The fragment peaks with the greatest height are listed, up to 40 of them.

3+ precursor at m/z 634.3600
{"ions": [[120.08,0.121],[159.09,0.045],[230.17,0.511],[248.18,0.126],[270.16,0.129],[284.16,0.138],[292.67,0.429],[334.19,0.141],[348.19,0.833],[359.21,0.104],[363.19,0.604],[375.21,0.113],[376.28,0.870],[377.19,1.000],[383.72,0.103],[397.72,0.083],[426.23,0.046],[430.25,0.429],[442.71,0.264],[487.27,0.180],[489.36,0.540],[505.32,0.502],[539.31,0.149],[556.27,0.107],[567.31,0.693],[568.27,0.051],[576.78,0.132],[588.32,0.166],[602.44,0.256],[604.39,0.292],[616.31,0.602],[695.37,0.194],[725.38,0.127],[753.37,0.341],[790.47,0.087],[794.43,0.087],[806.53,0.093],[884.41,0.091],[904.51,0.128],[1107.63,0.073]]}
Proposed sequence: (+229.16)-AEHQVGEDGFLLK(+229.16)
Certainty: 90%
Bonds covered: 10 of 12
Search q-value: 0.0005
Measured neutral mass: 1900.058 Da
Ion assignments:
376.28 → y1
348.19 → b4^2
567.31 → b3
489.36 → y2
230.17 → intact tag
430.25 → b2
602.44 → y3
695.37 → b4
539.31 → a3
284.16 → b3^2
576.78 → b9^2
120.08 → immonium F
806.53 → y5
794.43 → b5
397.72 → b5^2
1107.63 → y8
426.23 → b6^2
Further peaks fit a co-eluting peptide: (+229.16)-EQEHMINWVEK(+229.16), charge 3, m/z 634.33; its peaks: b2 487.27, y2 505.32, y3 604.39, b3 616.31, b4 753.37, y4 790.47, b5 884.41, y5 904.51

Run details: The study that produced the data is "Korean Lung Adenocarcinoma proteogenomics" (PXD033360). The biological material was derived from Homo sapiens. Digestion enzyme: trypsin. Acquisition: HCD on Q Exactive.